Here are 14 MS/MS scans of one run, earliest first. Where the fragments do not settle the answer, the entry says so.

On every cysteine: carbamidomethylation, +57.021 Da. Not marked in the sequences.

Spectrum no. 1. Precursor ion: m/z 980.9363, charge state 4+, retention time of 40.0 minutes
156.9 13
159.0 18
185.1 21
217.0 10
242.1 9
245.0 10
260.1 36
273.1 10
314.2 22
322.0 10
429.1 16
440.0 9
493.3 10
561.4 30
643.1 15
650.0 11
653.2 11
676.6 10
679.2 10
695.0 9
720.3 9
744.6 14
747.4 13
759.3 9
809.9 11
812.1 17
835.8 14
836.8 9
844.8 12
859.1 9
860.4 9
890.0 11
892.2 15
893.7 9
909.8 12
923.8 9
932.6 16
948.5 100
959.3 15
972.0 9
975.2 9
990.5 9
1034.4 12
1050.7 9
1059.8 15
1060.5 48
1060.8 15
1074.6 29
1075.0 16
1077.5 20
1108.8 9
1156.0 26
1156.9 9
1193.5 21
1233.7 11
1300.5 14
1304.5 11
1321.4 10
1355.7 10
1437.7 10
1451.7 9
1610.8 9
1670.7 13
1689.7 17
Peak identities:
y2	260.1
y5	561.4
y7	747.4
y10	948.5
y11	1077.5
y13	1321.4
y16	1610.8
b2	185.1
b3	314.2
b15^2	844.8
b17^2	923.8
b23^2	1300.5
y2-H2O	242.1
y11-NH3	1060.5
y13-NH3	1304.5
b15-H2O	1670.7
b22-H2O^2	1233.7
b24-H2O^2	1355.7
imm. W	159.0
Call: LAESSKQDRENEEGDTGNWYSSDEDEGGSSVTSILK isolated at M+1
ID confidence: 0.45
Other possibilities: LAESSKQDREN(deam)EEGDTGNWYSSDEDEGGSSVTSILK (0.15); LAESSKQDRENEEGDTGN(deam)WYSSDEDEGGSSVTSILK (0.15); LAESSKQ(deam)DRENEEGDTGNWYSSDEDEGGSSVTSILK (0.10)
From protein: Zinc finger CCCH domain-containing protein 4 (ZC3H4, Q9UPT8)
Residues: 787-822

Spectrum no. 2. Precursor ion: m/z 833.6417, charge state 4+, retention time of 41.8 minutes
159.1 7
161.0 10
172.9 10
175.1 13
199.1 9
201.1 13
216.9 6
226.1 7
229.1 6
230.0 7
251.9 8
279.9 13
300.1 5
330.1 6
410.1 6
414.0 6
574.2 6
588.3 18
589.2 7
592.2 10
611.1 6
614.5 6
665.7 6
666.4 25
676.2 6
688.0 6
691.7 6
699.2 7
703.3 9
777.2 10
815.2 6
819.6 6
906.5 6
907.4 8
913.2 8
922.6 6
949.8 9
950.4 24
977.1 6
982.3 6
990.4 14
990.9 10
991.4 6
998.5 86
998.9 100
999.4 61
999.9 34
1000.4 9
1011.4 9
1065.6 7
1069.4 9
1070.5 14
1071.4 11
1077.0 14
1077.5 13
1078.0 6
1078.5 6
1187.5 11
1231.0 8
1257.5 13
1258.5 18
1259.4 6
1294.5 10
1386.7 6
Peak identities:
y1	175.1
y4	588.3
y5	703.3
y16^2	950.4
y17^2	998.9
y17^3	666.4
y18^3	699.2
y19^2	1077.0
y24^2	1294.5
b2	201.1
imm. W	159.1
y4 13C	589.2
Call: AENNSEVGASGYGVPGPTWDRGANLKDYYSR isolated at M+1
ID confidence: 0.70
Other possibilities: AENNSEVGASGYGVPGPTWDRGAN(deam)LKDYYSR (0.20)
From protein: ATP-dependent RNA helicase A (DHX9, Q08211)
Residues: 121-151

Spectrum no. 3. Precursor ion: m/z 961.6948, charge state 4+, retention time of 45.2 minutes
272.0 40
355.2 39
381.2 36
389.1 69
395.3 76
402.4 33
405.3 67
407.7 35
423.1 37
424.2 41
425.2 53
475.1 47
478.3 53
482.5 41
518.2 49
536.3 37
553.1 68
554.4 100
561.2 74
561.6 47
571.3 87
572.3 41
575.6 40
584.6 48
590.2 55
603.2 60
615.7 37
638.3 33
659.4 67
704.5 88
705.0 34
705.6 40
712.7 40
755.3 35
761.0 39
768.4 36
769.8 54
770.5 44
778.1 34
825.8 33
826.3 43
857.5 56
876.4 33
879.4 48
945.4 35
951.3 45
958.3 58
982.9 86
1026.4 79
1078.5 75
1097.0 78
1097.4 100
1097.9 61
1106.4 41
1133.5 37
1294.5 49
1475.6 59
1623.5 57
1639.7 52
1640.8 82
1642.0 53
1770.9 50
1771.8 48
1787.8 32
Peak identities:
y8	879.4
y9	1026.4
y15	1639.7
y16	1770.9
y20^2	1097.4
b5	571.3
b8	876.4
b9^2	482.5
b10	1078.5
b16^2	825.8
b5 13C	572.3
y16 13C	1771.8
Call: GRKNDGTFSDTSSAIIPSTHMPDANSEFSSGEIQMK isolated at M+1
ID confidence: 0.90
Formula: C160H252N46O60S2
Calculated monoisotopic mass: 3841.7523 Da
Explained intensity: 21%
From protein: Rab11 family-interacting protein 2 (RAB11FIP2, Q7L804)
Residues: 173-208

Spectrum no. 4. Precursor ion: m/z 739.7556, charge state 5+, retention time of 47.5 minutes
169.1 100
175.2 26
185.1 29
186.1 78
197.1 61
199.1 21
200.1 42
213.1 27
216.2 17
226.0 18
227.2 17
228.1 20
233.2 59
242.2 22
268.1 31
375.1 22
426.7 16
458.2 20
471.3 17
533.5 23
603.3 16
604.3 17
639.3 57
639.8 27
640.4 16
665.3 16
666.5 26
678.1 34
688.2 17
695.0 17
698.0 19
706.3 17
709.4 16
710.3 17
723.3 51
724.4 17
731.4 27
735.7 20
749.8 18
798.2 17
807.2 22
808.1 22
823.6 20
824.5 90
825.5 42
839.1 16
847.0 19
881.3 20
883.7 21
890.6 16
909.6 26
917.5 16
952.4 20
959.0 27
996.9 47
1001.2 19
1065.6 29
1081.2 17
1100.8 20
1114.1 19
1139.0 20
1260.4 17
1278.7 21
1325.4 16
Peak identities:
y1	175.2
y5	666.5
y6	723.3
y7	824.5
y8	952.4
y9	1065.6
y17^3	678.1
y19^2	1139.0
b2	186.1
b2-NH3	169.1
y9^2 or b6-NH3	533.5
y16^3 or y11^2	639.3
y6 13C	724.4
y7 13C	825.5
Call: GQPVAPYNTTQFLMDDHDQEEPDLKTGLYSKR isolated at M+1
ID confidence: 0.90
Formula: C161H245N43O55S
Calculated monoisotopic mass: 3692.7417 Da
Explained intensity: 35%
From protein: Protein HEXIM1 (HEXIM1, O94992)
Residues: 197-228

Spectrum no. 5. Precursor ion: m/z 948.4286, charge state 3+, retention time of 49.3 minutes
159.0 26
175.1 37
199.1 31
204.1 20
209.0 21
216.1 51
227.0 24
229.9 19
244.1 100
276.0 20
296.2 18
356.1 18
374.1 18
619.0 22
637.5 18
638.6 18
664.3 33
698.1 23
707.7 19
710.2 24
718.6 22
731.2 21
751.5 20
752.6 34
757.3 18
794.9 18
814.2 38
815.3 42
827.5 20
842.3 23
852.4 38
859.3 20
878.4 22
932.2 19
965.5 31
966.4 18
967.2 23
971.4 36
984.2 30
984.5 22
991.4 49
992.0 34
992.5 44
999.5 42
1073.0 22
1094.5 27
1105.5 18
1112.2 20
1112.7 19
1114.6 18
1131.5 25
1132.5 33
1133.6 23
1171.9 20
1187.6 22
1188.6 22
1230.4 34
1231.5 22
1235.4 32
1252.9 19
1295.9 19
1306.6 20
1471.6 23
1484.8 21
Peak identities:
y1	175.1
y5	698.1
y8	984.2
y9	1131.5
y10	1230.4
y12^2	707.7
y13	1471.6
y15^2	878.4
y17^2	991.4
y21^2	1235.4
b2	244.1
b19^2	1073.0
y8-NH3	967.2
b21-H2O^2	1171.9
a2	216.1
imm. W	159.0
y10 13C	1231.5
Call: GWEEDEDPERKGAIVFNATSEFCR isolated at M+1
ID confidence: 0.90
Formula: C122H180N34O43S
Calculated monoisotopic mass: 2841.2664 Da
Explained intensity: 33%
From protein: U4/U6.U5 tri-snRNP-associated protein 1 (SART1, O43290)
Residues: 538-561

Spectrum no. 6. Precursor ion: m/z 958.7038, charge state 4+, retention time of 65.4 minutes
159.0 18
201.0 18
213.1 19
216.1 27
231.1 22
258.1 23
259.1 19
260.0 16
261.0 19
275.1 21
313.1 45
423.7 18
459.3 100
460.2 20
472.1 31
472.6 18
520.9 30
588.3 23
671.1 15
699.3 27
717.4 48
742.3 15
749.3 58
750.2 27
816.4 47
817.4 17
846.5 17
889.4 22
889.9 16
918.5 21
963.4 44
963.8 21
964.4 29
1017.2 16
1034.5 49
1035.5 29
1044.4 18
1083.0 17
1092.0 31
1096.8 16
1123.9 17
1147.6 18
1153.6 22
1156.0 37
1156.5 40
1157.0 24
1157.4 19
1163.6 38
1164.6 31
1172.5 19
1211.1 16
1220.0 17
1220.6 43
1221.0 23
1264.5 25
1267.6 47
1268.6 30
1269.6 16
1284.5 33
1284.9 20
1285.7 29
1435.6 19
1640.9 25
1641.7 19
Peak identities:
y2	275.1
y4	459.3
y5	588.3
y6	717.4
y7	816.4
y8	963.4
y9	1034.5
y10	1163.6
y11	1264.5
y19^2	1096.8
y25^3	963.8
b6	749.3
b7	846.5
b7^2	423.7
b8^2	472.1
b9^2	520.9
b10	1153.6
b11	1267.6
b14	1640.9
b15^2	889.4
b19^2	1092.0
b20^2	1156.5
b21^2	1220.0
b22^2	1284.5
b25^2	1435.6
y2-NH3	258.1
y6-H2O	699.3
b21-H2O^2	1211.1
b19-NH3^2 or b19-H2O^2	1083.0
imm. W	159.0
y4 13C	460.2
b6 13C	750.2
y7 13C	817.4
y9 13C	1035.5
y10 13C	1164.6
b11 13C	1268.6
b14 13C	1641.7
Call: N(deam)GSFWRPPPLNPYLHGMSEEQETEAFVEEPSKK
ID confidence: 0.90
Formula: C172H251N43O55S
Calculated monoisotopic mass: 3830.7886 Da
Error: -0.7 ppm
Explained intensity: 65%
From protein: U2 snRNP-associated SURP motif-containing protein (U2SURP, O15042)
Residues: 499-531

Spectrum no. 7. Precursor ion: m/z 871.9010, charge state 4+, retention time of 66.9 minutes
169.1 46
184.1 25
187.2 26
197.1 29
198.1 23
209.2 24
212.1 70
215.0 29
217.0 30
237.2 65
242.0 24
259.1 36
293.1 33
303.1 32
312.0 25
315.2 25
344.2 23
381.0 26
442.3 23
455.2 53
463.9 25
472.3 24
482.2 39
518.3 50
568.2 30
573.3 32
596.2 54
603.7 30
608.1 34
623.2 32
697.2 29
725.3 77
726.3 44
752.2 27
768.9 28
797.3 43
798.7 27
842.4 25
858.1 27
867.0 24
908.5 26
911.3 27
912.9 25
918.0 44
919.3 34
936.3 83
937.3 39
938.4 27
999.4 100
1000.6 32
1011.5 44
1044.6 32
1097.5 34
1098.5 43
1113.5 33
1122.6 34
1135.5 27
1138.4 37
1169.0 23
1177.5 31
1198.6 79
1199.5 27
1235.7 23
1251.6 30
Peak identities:
y2	303.1
y4	518.3
y7	911.3
y9	1097.5
y10	1198.6
b2	237.2
b4	381.0
b5	482.2
b5^2	242.0
b6	596.2
b7	725.3
b9	936.3
b29^3	1113.5
a2	209.2
a7	697.2
y15-H2O^2 or a9	908.5
b7 13C	726.3
b9 13C	937.3
y10 13C	1199.5
Call: HVSGTNEPNPVEEIFTEEYLTGEDYDSQRK isolated at M+1
ID confidence: 0.98
Formula: C150H223N39O57
Calculated monoisotopic mass: 3482.5750 Da
Explained intensity: 35%
From protein: Collagen alpha-1(XI) chain (COL11A1, P12107)
Residues: 324-353

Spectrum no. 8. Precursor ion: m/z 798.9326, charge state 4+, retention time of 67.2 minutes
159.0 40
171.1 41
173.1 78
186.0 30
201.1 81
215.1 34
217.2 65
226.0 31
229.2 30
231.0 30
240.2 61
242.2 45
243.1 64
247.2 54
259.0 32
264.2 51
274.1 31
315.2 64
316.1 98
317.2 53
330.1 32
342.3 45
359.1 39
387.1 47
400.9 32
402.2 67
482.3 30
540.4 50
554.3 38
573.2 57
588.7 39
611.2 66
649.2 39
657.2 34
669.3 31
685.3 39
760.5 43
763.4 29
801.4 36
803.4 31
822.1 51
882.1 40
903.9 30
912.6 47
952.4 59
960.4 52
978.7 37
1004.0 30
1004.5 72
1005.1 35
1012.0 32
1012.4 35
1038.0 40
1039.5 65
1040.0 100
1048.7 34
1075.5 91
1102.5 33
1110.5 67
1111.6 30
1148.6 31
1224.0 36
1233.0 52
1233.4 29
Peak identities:
y18^2	960.4
y19^2	1004.5
y20^2	1040.0
y21^2	1075.5
y22^2	1110.5
y24^2	1233.0
b2	171.1
b4^2	186.0
b5-H2O	482.3
y17^2 or b18^2	903.9
Call: VASLEEVPFAAASIGQVHQGLLRDGTEVAVK isolated at M+1
ID confidence: 0.90
Formula: C141H231N39O45
Calculated monoisotopic mass: 3190.6986 Da
Explained intensity: 19%
From protein: Atypical kinase COQ8B, mitochondrial (COQ8B, Q96D53)
Residues: 207-237

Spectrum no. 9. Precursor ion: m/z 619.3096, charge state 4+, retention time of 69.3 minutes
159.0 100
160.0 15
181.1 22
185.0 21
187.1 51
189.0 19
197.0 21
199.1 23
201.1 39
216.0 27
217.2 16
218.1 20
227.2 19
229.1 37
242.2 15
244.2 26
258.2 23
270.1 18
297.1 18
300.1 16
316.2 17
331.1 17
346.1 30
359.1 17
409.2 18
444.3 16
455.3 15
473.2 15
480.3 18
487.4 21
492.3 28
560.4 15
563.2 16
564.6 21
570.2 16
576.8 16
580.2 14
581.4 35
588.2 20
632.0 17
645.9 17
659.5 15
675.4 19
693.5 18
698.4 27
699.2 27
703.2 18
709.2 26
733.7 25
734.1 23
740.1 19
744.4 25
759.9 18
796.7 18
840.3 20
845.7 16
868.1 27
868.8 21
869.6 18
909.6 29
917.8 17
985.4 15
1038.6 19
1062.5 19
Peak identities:
y2	218.1
y3	331.1
y4	444.3
y5	581.4
y8	909.6
y9	1038.6
y12^2	693.5
b2	187.1
b3	300.1
b11^2	588.2
y2-NH3	201.1
a2	159.0
Call: SVLDQDDVDTSMEESLKHLIAK isolated at M+1
ID confidence: 0.99
Formula: C104H173N27O40S
Calculated monoisotopic mass: 2472.2054 Da
Explained intensity: 27%
From protein: Nesprin-2 (SYNE2, Q8WXH0)
Residues: 755-776

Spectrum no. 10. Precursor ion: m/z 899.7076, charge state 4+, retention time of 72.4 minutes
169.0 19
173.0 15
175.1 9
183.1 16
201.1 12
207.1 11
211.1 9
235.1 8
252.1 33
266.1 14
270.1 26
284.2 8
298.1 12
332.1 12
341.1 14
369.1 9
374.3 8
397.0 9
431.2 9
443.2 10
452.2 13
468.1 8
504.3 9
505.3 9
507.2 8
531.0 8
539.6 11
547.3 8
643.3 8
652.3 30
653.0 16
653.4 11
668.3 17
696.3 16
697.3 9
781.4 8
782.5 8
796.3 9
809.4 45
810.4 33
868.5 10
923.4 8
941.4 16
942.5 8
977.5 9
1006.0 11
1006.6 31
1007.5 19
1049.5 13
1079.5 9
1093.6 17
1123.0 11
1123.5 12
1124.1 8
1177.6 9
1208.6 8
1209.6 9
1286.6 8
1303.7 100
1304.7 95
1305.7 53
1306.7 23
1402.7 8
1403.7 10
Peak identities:
y1	175.1
y3	374.3
y4	505.3
y5	668.3
y8	1006.6
y9	1093.6
y9^2	547.3
y11	1303.7
y11^2	652.3
y12	1402.7
y17^2	1006.0
y18^2	1049.5
y19^2	1123.0
y21^2	1208.6
b2	266.1
b4	468.1
b4^2	235.1
b5^2	284.2
b6	696.3
b7	809.4
b9	977.5
b11	1177.6
y11-NH3	1286.6
a7	781.4
b6 13C	697.3
y8 13C	1007.5
y11 13C	1304.7
Call: HKSDVEIPATVTAFSFEDDTVPLSPLKYMAQR isolated at M+3
ID confidence: 0.99
Formula: C161H250N40O51S
Calculated monoisotopic mass: 3591.7919 Da
Explained intensity: 51%
From protein: Gamma-adducin (ADD3, Q9UEY8)
Residues: 400-431

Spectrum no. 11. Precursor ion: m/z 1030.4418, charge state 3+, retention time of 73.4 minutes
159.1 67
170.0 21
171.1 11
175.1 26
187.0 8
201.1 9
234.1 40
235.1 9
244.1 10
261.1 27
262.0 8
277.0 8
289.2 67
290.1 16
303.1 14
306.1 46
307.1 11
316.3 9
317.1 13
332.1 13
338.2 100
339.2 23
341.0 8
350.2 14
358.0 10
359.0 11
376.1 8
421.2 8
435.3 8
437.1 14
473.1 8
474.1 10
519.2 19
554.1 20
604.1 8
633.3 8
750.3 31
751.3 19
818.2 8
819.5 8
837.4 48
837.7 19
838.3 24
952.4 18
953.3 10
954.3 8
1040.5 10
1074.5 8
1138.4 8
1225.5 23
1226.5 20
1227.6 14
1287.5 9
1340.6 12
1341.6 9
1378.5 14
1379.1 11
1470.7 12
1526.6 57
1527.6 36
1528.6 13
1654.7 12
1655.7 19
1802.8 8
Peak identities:
y1	175.1
y2	338.2
y4	554.1
y6	750.3
y6^2	376.1
y7	837.4
y8	952.4
y9	1138.4
y10	1225.5
y11	1340.6
y13	1526.6
y14	1654.7
y24^2	1378.5
b3	421.2
b11	1287.5
y10-H2O^2	604.1
a2	306.1
imm. W	159.1
y6 13C	751.3
y8 13C	953.3
y10 13C	1226.5
y11 13C	1341.6
y13 13C	1527.6
Call: WFSDLSDSSFDFKGEDSWDSPVTDYR isolated at M+1
ID confidence: 0.99
Formula: C139H186N32O49
Calculated monoisotopic mass: 3087.3046 Da
Explained intensity: 51%
From protein: Ankyrin repeat domain-containing protein 11 (ANKRD11, Q6UB99)
Residues: 841-866

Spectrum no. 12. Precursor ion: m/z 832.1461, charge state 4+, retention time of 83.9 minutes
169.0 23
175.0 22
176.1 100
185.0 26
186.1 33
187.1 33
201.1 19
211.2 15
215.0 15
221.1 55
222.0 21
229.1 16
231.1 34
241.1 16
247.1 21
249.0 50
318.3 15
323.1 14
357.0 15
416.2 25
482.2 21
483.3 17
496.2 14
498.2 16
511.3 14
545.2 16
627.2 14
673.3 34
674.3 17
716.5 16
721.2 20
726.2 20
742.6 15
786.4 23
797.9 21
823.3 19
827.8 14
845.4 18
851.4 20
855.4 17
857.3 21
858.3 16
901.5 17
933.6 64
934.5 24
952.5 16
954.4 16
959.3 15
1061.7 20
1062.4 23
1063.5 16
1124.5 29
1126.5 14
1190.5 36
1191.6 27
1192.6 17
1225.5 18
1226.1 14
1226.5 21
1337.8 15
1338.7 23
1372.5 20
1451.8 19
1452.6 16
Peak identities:
y3	416.2
y4	545.2
y5	673.3
y6	786.4
y7	933.6
y9	1190.5
y10	1337.8
y11	1451.8
y14^2	855.4
y21^2	1225.5
b2	249.0
b12	1372.5
b2-H2O	231.1
b8-H2O	954.4
a2	221.1
b7-H2O or b15-H2O^2	857.3
y5 13C	674.3
y7 13C	934.5
y9 13C	1191.6
y11 13C	1452.6
Call: FTLDCTHPVEDGIMDAANFEQFLQERIK isolated at M+1
ID confidence: 0.70
Other possibilities: FTLDCTHPVEDGIMDAAN(deam)FEQFLQERIK (0.20); FTLDCTHPVEDGIMDAANFEQ(deam)FLQERIK (0.05)
From protein: Large ribosomal subunit protein eL22 (RPL22, P35268)
Residues: 21-48

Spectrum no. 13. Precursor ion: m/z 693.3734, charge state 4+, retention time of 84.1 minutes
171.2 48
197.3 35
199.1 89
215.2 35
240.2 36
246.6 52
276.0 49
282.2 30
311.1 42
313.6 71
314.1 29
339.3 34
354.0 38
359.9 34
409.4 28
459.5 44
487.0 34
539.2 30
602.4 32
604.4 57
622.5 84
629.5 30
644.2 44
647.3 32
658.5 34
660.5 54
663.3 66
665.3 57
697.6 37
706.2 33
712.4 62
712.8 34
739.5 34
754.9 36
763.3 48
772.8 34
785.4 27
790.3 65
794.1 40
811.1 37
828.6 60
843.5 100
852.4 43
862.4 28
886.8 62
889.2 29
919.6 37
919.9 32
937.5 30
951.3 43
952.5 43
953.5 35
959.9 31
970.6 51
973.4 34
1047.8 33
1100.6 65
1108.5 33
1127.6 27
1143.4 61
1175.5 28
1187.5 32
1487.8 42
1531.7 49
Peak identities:
y6	644.2
y10	1175.5
y13	1531.7
y19^2	1100.6
y20^2	1143.4
b15^2	862.4
y3-NH3	314.1
a2	199.1
Call: LIQESPTVELKDKLECELEALVGR isolated at M+1
ID confidence: 0.60

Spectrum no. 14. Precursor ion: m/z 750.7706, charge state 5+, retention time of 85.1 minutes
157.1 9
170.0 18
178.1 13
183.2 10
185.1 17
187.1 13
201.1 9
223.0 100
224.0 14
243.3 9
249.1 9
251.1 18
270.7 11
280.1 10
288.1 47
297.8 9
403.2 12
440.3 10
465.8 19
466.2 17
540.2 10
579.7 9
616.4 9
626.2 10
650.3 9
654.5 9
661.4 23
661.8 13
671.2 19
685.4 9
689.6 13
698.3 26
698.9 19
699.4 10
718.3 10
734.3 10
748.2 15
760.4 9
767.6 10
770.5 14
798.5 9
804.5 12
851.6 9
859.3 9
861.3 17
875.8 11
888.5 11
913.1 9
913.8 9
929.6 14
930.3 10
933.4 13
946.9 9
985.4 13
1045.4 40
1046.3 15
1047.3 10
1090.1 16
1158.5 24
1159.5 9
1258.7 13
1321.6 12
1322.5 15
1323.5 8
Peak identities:
y2	288.1
y3	403.2
y4	540.2
y4^2	270.7
y5	671.2
y6	770.5
y7	930.3
y7^2	465.8
y8	1045.4
y9	1158.5
y9^2	579.7
y10	1321.6
y10^2	661.4
y16^2	946.9
b2	251.1
b17^2	929.6
a2	223.0
b8-NH3 or y14^2	861.3
b12 or y23^2	1322.5
y8 13C	1046.3
y9 13C	1159.5
Call: SYPSLTTKVEESGEHVILGTGELYLDCVMHDLR isolated at M+1
ID confidence: 0.90
Formula: C163H258N42O55S2
Calculated monoisotopic mass: 3747.8124 Da
Explained intensity: 47%
From protein: 116 kDa U5 small nuclear ribonucleoprotein component (EFTUD2, Q15029)
Residues: 613-645

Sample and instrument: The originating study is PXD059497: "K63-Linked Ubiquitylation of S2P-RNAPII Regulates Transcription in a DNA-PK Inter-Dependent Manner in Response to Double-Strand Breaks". The sample material stems from Homo sapiens. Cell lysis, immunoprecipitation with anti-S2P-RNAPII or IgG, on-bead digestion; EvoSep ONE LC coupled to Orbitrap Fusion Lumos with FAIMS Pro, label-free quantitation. Experimental condition: strain: U2OS; material: cell lysate immunoprecipitate; treatment: untreated control; antibody: control IgG; extract: immunoprecipitation, on-bead digestion. The digestion used trypsin. Instrument: Orbitrap Fusion Lumos, HCD. Fragment m/z values are accurate only to about 0.5.